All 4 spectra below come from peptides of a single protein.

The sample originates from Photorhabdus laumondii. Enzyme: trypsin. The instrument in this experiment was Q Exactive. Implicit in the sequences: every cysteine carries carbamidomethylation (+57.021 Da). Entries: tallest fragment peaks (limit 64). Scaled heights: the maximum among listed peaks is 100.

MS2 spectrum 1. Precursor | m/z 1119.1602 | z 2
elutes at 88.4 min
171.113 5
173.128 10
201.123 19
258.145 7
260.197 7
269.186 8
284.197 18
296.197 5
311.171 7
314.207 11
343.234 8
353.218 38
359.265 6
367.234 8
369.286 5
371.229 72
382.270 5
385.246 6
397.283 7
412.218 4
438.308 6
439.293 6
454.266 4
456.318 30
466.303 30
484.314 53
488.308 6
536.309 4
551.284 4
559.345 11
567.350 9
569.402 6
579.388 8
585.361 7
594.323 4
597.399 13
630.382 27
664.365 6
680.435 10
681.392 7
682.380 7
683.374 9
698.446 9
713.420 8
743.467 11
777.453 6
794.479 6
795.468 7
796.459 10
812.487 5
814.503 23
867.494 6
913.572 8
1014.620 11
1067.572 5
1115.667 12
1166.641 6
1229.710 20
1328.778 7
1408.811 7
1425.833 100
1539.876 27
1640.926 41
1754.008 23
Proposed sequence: SLIGIITNPVNTTVAIAAEVLK (99%)
Fragment ions: {"260.20": "y2 +LK", "359.27": "y3 +V", "488.31": "y4 +E", "559.35": "y5 +A", "630.38": "y6 +A", "743.47": "y7 +I", "814.50": "y8 +A", "913.57": "y9 +V", "1014.62": "y10 +T", "1115.67": "y11 +T", "1229.71": "y12 +N", "1328.78": "y13 +V", "1425.83": "y14 +P", "713.42": "y14^2", "1539.88": "y15 +N", "1640.93": "y16 +T", "1754.01": "y17 +I", "201.12": "b2 +SL", "314.21": "b3 +I", "371.23": "b4 +G", "484.31": "b5 +I", "597.40": "b6 +I", "698.45": "b7 +T", "812.49": "b8 +N", "1408.81": "y14-NH3", "296.20": "b3-H2O", "353.22": "b4-H2O", "466.30": "b5-H2O", "579.39": "b6-H2O", "680.44": "b7-H2O", "794.48": "b8-H2O", "795.47": "b8-NH3", "173.13": "a2", "343.23": "a4", "456.32": "a5", "569.40": "a6", "171.11": "int(IG)", "284.20": "int(LIG)", "311.17": "int(NPV)", "385.25": "int(GIIT)", "397.28": "int(LIGI)", "412.22": "int(TNPV)"}

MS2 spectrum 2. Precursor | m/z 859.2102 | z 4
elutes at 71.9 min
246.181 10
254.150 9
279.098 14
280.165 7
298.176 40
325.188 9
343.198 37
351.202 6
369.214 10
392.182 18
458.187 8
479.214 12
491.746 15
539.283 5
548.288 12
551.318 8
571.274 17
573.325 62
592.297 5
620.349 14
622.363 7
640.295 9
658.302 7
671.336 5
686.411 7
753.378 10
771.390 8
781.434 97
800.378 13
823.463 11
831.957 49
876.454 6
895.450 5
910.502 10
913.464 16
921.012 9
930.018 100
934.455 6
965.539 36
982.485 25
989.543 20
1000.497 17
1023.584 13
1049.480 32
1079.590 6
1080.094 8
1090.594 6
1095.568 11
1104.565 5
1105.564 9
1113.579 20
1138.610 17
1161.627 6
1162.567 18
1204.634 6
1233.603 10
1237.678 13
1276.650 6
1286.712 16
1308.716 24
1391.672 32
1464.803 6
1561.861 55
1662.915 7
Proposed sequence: TQLPSGSELSLYDIAPVTPGVAVDLSHIPTEVK (99%)
Fragment ions: {"246.18": "y2 +VK", "573.33": "y5 +PTE", "686.41": "y6 +I", "823.46": "y7 +H", "910.50": "y8 +S", "1023.58": "y9 +L", "1138.61": "y10 +D", "1237.68": "y11 +V", "1308.72": "y12 +A", "1464.80": "y14 +GV", "1561.86": "y15 +P", "781.43": "y15^2", "1662.92": "y16 +T", "831.96": "y16^2", "930.02": "y18^2 +PV", "620.35": "y18^3", "965.54": "y19^2 +A", "1079.59": "y21^2 +DI", "343.20": "b3 +TQL", "671.34": "b7", "800.38": "b8 +E", "913.46": "b9 +L", "1000.50": "b10 +S", "1113.58": "b11 +L", "1276.65": "b12 +Y", "1391.67": "b13 +D", "921.01": "y18-H2O^2", "325.19": "b3-H2O", "895.45": "b9-H2O", "982.49": "b10-H2O", "1095.57": "b11-H2O", "254.15": "int(PGV)", "279.10": "int(YD)", "280.17": "int(LPS-H2O)", "298.18": "int(LPS)", "369.21": "int(APVT)", "392.18": "int(LYD)", "458.19": "int(PSGSE)", "479.21": "int(SLYD)", "539.28": "int(PGVAVD)", "551.32": "int(PVTPGV)", "571.27": "int(PSGSEL)", "1080.09": "y21^2 iso1"}

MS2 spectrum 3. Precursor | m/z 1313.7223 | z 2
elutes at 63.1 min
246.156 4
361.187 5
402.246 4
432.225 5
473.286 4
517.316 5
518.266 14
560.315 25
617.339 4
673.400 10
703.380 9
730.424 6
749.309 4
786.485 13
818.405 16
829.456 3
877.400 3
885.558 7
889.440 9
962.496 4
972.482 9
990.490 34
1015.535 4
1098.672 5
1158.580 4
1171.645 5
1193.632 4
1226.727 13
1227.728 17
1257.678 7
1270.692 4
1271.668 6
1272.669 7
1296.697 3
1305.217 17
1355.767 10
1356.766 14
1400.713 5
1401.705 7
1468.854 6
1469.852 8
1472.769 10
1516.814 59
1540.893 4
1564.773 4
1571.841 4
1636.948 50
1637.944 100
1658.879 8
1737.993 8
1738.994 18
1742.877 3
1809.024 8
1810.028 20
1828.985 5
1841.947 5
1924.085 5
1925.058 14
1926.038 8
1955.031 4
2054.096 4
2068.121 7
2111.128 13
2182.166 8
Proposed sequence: IKGFAGEDATPALEGANVVLISAGVAR (90%)
Fragment ions: {"246.16": "y2 +AR", "402.25": "y4 +GV", "473.29": "y5 +A", "560.32": "y6 +S", "673.40": "y7 +I", "786.49": "y8 +L", "885.56": "y9 +V", "1098.67": "y11 +NV", "1226.73": "y13 +GA", "1355.77": "y14 +E", "1468.85": "y15 +L", "1636.95": "y17 +PA", "1737.99": "y18 +T", "1809.02": "y19 +A", "517.32": "b5", "703.38": "b7 +GE", "818.41": "b8 +D", "889.44": "b9 +A", "990.49": "b10 +T", "1158.58": "b12 +PA", "1271.67": "b13 +L", "1400.71": "b14 +E", "972.48": "b10-H2O", "962.50": "a10", "1305.22": "p-NH3^2", "1227.73": "y13 iso1", "1272.67": "b13 iso1", "1356.77": "y14 iso1", "1401.71": "b14 iso1", "1469.85": "y15 iso1"}

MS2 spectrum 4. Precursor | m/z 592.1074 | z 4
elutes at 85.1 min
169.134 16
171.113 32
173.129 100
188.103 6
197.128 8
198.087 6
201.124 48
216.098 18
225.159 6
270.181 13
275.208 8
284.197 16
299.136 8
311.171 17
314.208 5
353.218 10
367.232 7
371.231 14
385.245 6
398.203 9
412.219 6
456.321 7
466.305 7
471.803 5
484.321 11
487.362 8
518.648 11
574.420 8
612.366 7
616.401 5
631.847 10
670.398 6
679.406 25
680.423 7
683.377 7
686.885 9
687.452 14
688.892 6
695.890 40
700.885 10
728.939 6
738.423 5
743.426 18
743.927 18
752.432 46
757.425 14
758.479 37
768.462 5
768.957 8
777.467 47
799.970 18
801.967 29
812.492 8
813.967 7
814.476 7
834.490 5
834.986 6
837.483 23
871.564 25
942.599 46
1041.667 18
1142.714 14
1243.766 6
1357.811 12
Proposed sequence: SLIGIITNPVNTTVAIAAEVLKK (99%)
Fragment ions: {"275.21": "y2 +KK", "487.36": "y4 +VL", "616.40": "y5 +E", "758.48": "y7 +AA", "871.56": "y8 +I", "942.60": "y9 +A", "471.80": "y9^2", "1041.67": "y10 +V", "1142.71": "y11 +T", "1243.77": "y12 +T", "1357.81": "y13 +N", "679.41": "y13^2", "728.94": "y14^2 +V", "777.47": "y15^2 +P", "518.65": "y15^3", "834.49": "y16^2 +N", "201.12": "b2 +SL", "314.21": "b3 +I", "371.23": "b4 +G", "812.49": "b8", "768.46": "y15-H2O^2", "768.96": "y15-NH3^2", "353.22": "b4-H2O", "466.31": "b5-H2O", "173.13": "a2", "169.13": "int(PV-CO)", "171.11": "int(IG)", "188.10": "int(TN-CO)", "197.13": "int(PV)", "198.09": "int(TN-H2O)", "216.10": "int(TN)", "284.20": "int(LIG)", "311.17": "int(NPV)", "385.25": "int(GIIT)", "412.22": "int(TNPV)", "834.99": "y16^2 iso1"}

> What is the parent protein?
Malate dehydrogenase (mdh, Q7MYW9).

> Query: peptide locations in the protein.
TQLPSGSELSLYDIAPVTPGVAVDLSHIPTEVK (22-54), IKGFAGEDATPALEGANVVLISAGVAR (55-81), SLIGIITNPVNTTVAIAAEVLK (112-133), SLIGIITNPVNTTVAIAAEVLKK (112-134).

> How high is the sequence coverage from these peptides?
Residues covered: 83; residues in the protein: 312; coverage: 27%.